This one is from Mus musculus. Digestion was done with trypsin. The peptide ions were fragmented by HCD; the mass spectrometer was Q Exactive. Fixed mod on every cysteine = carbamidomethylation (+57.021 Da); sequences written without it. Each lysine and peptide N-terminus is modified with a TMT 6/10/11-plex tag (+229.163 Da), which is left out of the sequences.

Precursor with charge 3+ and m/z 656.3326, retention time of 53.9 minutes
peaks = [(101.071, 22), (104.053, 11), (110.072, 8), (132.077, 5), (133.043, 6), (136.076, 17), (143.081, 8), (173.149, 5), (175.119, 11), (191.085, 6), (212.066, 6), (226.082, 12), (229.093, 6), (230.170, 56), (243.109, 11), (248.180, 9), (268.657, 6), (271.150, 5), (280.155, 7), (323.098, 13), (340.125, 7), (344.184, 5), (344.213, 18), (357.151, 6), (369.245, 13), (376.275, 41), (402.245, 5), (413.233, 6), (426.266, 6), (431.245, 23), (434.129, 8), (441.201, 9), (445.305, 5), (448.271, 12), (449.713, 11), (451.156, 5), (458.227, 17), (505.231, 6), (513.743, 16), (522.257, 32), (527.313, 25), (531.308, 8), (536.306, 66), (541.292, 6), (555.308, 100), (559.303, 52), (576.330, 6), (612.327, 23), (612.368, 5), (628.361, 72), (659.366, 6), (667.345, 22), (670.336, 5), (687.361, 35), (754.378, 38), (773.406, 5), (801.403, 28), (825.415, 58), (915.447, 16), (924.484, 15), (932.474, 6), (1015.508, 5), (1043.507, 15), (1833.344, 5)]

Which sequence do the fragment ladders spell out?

The 3+ precursor ion, m/z 656.3326, has neutral mass 1965.976 Da.

The y ladder begins at 19.018 (water plus a proton) and is read from the C-terminus:
y1 376.275: +357.257 = K(+229.16)
y2 536.306: +160.031 = C(+57.02)
y3 667.345: +131.039 = M
y4 754.378: +87.033 = S
y5 825.415: +71.037 = A
y6 924.484: +99.069 = V
The gap from the last y ion to the whole peptide (MH+) is 1042.50, which corresponds to a gap, not read here

b series | from N-terminus | start H+ (1.007):
b1 344.213: +343.206 = N with the terminal +229.16
b2 431.245: +87.032 = S
b3 559.303: +128.058 = Q
b4 687.361: +128.058 = Q
b5 801.403: +114.042 = N
b6 915.447: +114.044 = N
b7 1043.507: +128.060 = Q

The sequence assigned to this spectrum is NSQQNNQVASMCK, and its computed mass is 1965.977 Da.

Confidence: 0.99
Annotation: imm. Q (101.071); imm. M (104.053); imm. C(cam) (133.043); int NN (229.093); cleaved tag (230.170); int QN (243.109); y2++ (268.657); b1+ (344.213); int QNN (357.151); y1+ (376.275); b2-H2O+ (413.233); b2+ (431.245); a3+ (531.308); y2+ (536.306); b3-H2O+ (541.292); b3+ (559.303); a4+ (659.366); y3+ (667.345); b4-NH3+ (670.336); b4+ (687.361); y4+ (754.378); a5+ (773.406); b5+ (801.403); y5+ (825.415); b6+ (915.447); y6+ (924.484); a7+ (1015.508); b7+ (1043.507)